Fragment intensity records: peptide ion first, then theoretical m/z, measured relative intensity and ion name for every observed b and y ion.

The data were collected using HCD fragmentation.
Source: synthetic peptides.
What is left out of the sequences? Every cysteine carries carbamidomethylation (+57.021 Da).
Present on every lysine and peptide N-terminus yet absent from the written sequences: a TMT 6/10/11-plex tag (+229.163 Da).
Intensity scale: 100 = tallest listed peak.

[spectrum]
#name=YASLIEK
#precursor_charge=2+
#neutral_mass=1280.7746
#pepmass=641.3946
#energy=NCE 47
# Mass  norm. int.  label
551.303  100  b3+
393.234  99  b1+
464.271  73  b2+
376.276  63  y1+
505.318  36  y2+
664.387  30  b4+
618.402  19  y3+
366.247  18  y4++
777.471  7  b5+
731.486  5  y4+
818.518  4  y5+
889.556  4  y6+
906.513  3  b6+

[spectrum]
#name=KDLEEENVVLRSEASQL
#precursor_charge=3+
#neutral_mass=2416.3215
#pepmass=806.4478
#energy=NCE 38
# Mass  norm. int.  label
351.731  100  b2++
658.859  75  b7++
708.393  40  b8++
601.837  38  b6++
537.316  36  b5++
472.794  34  b4++
757.927  21  b9++
1002.558  15  y9+
408.273  12  b3++
702.455  10  b2+
903.489  9  y8+
132.102  7  y1+
1215.669  7  y11+
790.405  6  y7+
1000.557  6  b13++
1101.626  6  y10+
294.218  5  b1++
814.469  5  b10++
1079.591  5  b15++
587.428  4  b1+
944.582  4  b4+
1036.075  4  b14++
1316.710  4  b7+
1344.712  4  y12+
1473.754  4  y13+
1073.624  3  b5+
260.160  2  y2+
347.193  2  y3+
815.539  2  b3+
892.520  2  b11++
1143.621  2  b16++
1202.667  2  b6+
1602.797  2  y14+
1715.881  2  y15+

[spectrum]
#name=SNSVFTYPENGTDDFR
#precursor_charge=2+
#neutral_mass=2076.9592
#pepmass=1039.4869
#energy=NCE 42
# Mass  norm. int.  label
322.187  100  y2+
518.277  37  b3+
617.346  26  b4+
175.119  24  y1+
317.202  17  b1+
764.414  17  b5+
431.245  16  b2+
437.214  14  y3+
865.462  11  b6+
1050.449  6  y9+
710.310  4  y6+
824.353  4  y7+
1028.525  3  b7+
1461.628  2  y12+

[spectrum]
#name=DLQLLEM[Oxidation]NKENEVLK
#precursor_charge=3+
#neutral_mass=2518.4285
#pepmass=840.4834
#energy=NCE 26
# Mass  norm. int.  label
376.276  100  y1+
345.197  96  b1+
789.950  76  y9++
831.514  76  y5+
1072.587  72  b14++
489.360  68  y2+
588.428  68  y3+
586.340  60  b3+
966.511  60  b12++
458.281  56  b2+
812.508  56  b5+
844.968  56  b10++
941.551  56  b6+
716.432  52  y8++
699.424  48  b4+
854.471  48  y10++
1016.045  48  b13++
1088.127  48  y14++
901.990  44  b11++
911.013  44  y11++
717.471  40  y4+
960.556  40  y6+
780.447  36  b9++
1031.585  36  y13++
659.411  20  y7++

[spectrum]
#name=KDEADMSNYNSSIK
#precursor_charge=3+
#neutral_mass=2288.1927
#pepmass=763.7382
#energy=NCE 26
# Mass  norm. int.  label
509.284  100  b5++
675.342  67  b8++
756.874  67  b9++
376.276  50  y1+
663.424  50  y4+
777.467  50  y5+
813.895  50  b10++
351.731  33  b2++
574.805  33  b6++
576.392  33  y3+
618.321  33  b7++
857.411  33  b11++
489.360  17  y2+
940.530  17  y6+
1272.646  17  y9+

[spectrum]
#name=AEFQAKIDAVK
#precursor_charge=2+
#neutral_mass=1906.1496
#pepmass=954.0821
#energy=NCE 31
# Mass  norm. int.  label
546.381  100  y3+
1361.783  78  b8+
681.395  58  b8++
376.276  49  y1+
766.448  20  b10++
1133.672  20  b6+
1531.888  20  b10+
430.250  19  b2+
661.408  19  y4+
739.461  19  y9++
705.377  17  b4+
1202.787  17  y7+
803.982  15  y10++
774.492  14  y5+
1246.756  14  b7+
716.914  13  b9++
577.318  12  b3+
776.414  12  b5+
1432.820  12  b9+
475.344  9  y2+
1131.750  9  y6+
1477.914  9  y9+
301.207  8  b1+
1330.846  8  y8+
665.927  6  y8++
566.379  5  y6++
601.897  5  y7++
1606.957  5  y10+

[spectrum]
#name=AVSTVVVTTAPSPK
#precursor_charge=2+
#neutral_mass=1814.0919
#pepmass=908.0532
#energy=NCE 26
# Mass  norm. int.  label
657.413  100  y4+
473.328  49  y2+
885.561  48  b7+
786.492  47  b6+
687.424  42  b5+
930.546  39  y7+
1029.614  28  y8+
728.450  26  y5+
1128.683  26  y9+
829.498  22  y6+
986.608  22  b8+
400.276  20  b2+
588.355  17  b4+
1158.693  17  b10+
301.207  13  b1+
487.308  11  b3+
1415.831  9  y12+
1087.656  8  b9+
1227.751  8  y10+
1342.778  7  b12+
560.361  6  y3+
1328.799  5  y11+
376.276  3  y1+
1514.899  3  y13+